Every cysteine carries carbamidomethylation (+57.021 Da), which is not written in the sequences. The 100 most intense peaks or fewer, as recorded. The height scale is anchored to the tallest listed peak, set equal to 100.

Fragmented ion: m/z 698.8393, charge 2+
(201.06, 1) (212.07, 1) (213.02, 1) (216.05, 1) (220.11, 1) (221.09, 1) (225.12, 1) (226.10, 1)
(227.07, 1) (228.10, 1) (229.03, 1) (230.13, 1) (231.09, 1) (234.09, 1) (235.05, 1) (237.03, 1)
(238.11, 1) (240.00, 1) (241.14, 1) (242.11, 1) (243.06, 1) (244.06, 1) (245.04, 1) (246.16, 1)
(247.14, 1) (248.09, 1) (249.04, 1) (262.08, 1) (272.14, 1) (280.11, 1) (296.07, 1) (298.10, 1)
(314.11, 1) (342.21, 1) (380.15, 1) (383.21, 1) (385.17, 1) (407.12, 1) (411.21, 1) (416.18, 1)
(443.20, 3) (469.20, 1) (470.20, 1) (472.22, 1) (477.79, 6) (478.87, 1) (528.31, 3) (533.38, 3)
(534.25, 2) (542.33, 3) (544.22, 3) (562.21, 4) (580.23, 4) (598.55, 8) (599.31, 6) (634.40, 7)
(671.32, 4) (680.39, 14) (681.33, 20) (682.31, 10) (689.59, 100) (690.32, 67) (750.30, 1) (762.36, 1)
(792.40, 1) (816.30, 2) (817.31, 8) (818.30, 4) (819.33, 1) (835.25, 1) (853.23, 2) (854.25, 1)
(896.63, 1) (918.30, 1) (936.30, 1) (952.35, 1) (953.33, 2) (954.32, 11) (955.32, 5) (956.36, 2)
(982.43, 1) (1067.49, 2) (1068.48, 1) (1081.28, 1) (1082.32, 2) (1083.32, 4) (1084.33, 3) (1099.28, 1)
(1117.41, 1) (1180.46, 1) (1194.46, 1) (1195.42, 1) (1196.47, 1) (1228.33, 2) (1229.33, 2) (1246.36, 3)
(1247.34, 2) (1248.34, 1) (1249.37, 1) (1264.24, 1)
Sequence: EALEHLCTYEK(+4.03)
Match probability: 0.99
Mods: a SILAC label on K11; Elemental formula: C60H89[2H]4N15O21S; Theoretical neutral mass: 1395.6642 Da; Precursor mass error: -0.1 ppm; Explained intensity: 45%; Protein's organism: Homo sapiens; Order taken from the database: E4-H5, L6-C7, T8-E10
Fragment annotation: 544.22 [y4], 817.31 [y6], 1083.32 [y8], 542.33 [y8++], 598.55 [y9++], 634.40 [y10++], 580.23 [b5], 1246.36 [b10], 562.21 [b5-H2O], 954.32 [b8 or y7], 689.59 [precursor-H2O++], 818.30 [y6 M+1], 1084.33 [y8 M+1], 1247.34 [b10 M+1]

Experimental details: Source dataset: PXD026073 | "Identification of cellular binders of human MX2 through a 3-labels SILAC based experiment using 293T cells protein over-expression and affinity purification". Species sampled: Homo sapiens. SILAC-labelled 293T cells transfected with tagged constructs; streptavidin affinity purification; pooled samples on SDS-PAGE, in-gel trypsin digestion; nanoLC C18 reversed phase, Orbitrap Velos Pro, data-dependent Top20 CID. Conditions of this sample: strain: 293T; material: cell lysate; extract: streptavidin affinity purification. The peptides result from digestion with trypsin. Instrument of acquisition: LTQ Orbitrap Velos. Fragment m/z values are accurate only to about 0.5.